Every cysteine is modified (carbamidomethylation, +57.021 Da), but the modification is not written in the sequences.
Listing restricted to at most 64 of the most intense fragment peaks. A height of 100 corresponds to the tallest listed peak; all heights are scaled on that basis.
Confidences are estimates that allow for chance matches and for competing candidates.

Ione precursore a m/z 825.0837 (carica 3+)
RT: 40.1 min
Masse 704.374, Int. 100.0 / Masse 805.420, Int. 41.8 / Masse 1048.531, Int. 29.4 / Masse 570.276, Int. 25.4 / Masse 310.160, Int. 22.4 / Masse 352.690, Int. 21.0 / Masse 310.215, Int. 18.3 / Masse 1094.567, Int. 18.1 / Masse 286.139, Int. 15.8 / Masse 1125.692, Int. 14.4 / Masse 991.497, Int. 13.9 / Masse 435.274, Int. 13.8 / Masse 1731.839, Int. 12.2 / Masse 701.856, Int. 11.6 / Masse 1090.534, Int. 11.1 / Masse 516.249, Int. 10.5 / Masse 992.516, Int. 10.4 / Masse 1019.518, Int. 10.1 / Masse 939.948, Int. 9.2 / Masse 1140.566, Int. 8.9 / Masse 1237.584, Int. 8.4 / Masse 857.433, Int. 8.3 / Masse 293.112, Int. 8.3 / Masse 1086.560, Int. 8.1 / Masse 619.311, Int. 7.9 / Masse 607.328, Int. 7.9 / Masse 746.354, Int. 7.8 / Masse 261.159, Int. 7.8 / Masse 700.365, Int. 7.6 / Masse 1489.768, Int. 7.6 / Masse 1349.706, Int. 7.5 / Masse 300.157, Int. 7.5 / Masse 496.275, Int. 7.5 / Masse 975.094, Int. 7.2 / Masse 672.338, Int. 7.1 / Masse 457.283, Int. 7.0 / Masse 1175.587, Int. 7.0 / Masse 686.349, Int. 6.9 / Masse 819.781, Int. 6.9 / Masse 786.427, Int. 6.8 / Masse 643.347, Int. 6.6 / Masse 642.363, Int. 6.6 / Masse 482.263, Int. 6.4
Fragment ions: y3 +LFR = 435.274; y5 +GD = 607.328; y6 +P = 704.374; y6++ = 352.690; y7 +T = 805.420; y8 +W = 991.497; y9 +G = 1048.531; y10++ +K(bio) = 701.856; y14 = 1731.839; y15++ +F = 939.948; y18++ +PVI = 1094.567; b3 +DAV = 286.139; b5 +PV = 482.263; y6-H2O = 686.349; y9-NH3++ = 516.249; internal IF = 261.159; internal PVI = 310.215; internal PVIF = 457.283; internal PVIFGQ = 642.363
Ranked matches:
1. DAVPVIFGQGSK(bio)GWTPGDLFR | probable, 90%
Modified residues: biotinylation on K12
Chemical formula: C114H169N29O31S
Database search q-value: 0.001
Protein: DUF676 domain-containing protein (HNV28_29450, A0A7Y4IN98)
Location: 254-274
Measured neutral mass: 2472.229 Da
Order not shown by the fragments: D1-V3, P4-V5, G8-S11, G17-D18, L19-R21

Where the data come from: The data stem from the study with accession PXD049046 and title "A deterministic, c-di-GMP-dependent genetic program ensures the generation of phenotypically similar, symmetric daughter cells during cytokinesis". Taxonomy: Myxococcus xanthus. Experimental condition: material: cells; treatment: biotin 100 µM and cephalexin 35 µg/ml; time: 4 h; medium: 1% CTT liquid medium; extract: streptavidin enrichment of biotinylated proteins, on-bead tryptic digest. Digestion protease: trypsin. Instrument and fragmentation method: Orbitrap Exploris 480, HCD.